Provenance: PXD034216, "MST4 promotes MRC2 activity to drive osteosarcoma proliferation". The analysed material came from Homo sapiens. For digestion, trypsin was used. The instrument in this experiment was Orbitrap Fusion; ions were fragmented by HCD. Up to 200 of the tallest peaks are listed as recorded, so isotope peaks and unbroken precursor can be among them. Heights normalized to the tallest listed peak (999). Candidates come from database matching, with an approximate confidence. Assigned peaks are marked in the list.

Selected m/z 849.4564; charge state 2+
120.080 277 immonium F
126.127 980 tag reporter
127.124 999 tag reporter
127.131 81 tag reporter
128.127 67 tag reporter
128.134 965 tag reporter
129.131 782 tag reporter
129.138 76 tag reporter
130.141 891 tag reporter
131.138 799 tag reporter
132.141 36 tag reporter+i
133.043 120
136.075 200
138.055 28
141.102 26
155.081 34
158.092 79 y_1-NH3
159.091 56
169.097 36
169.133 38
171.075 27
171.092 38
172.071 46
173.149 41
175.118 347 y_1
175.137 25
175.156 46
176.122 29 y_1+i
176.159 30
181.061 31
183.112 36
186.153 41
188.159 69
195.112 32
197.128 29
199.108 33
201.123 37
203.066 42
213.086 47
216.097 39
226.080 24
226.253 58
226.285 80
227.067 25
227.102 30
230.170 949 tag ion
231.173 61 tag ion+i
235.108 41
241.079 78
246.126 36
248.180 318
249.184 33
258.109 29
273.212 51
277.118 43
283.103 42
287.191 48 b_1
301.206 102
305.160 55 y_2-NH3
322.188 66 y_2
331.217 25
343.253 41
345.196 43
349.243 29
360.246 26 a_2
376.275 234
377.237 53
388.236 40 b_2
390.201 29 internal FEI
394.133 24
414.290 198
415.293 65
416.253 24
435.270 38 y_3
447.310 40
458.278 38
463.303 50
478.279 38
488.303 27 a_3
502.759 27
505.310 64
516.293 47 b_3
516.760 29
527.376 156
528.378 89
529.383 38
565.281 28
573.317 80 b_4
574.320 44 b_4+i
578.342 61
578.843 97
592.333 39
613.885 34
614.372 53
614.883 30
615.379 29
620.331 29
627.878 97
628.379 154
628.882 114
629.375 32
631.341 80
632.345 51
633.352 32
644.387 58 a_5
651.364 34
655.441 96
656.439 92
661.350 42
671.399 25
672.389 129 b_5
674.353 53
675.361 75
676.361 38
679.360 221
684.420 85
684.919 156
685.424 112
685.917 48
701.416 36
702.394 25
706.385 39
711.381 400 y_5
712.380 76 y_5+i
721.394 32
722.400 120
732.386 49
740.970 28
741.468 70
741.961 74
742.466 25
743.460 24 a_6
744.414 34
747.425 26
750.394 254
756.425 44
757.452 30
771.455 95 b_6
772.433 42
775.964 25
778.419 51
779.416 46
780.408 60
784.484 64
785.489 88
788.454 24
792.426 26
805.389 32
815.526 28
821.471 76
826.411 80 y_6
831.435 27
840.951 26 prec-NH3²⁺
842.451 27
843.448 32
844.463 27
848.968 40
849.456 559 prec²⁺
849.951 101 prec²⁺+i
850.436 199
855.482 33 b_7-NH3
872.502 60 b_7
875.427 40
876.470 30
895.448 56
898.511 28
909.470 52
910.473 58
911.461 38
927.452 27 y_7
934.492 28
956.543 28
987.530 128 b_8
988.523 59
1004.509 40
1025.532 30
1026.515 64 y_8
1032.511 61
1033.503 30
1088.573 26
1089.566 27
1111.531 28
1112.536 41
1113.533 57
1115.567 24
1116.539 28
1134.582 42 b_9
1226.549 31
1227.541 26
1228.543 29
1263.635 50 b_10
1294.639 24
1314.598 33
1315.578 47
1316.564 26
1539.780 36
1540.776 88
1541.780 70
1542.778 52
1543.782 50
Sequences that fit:
1. (+229.16)-GTQGVVTN(+0.98)FEIFR	confident, 99%
Backbone bonds with an ion: 12 of 12; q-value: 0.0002; Species: Homo sapiens; Precursor neutral mass: 1696.898 Da